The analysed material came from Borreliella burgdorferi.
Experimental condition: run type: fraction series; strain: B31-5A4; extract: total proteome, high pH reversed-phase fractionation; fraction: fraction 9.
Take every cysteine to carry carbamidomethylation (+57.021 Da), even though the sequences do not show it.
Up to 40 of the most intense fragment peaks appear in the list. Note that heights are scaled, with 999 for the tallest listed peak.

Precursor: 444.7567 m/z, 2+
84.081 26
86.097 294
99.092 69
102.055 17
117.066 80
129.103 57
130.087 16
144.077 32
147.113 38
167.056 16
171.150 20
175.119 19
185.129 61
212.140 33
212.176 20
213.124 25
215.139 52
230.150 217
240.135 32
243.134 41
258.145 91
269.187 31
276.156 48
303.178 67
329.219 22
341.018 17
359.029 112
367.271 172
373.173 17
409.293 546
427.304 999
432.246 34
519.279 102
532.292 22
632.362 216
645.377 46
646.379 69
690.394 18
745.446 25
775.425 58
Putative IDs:
* [+42.0106]-TILKN[+0.9840]KE (prob. 0.99)
Modifications: acetylation on the N-terminus and deamidation on N5; Molecular formula: C39H69N9O14; Theoretical neutral mass: 887.4964 Da; Mass error: +2.8 ppm; Precursor neutral mass: 887.499 Da
Fragment annotation: {"84.081": "imm K-NH3", "86.097": "imm L/I", "102.055": "imm E", "258.145": "y2-H2O", "276.156": "y2", "373.173": "y3-H2O", "519.279": "y4", "632.362": "y5", "745.446": "y6"}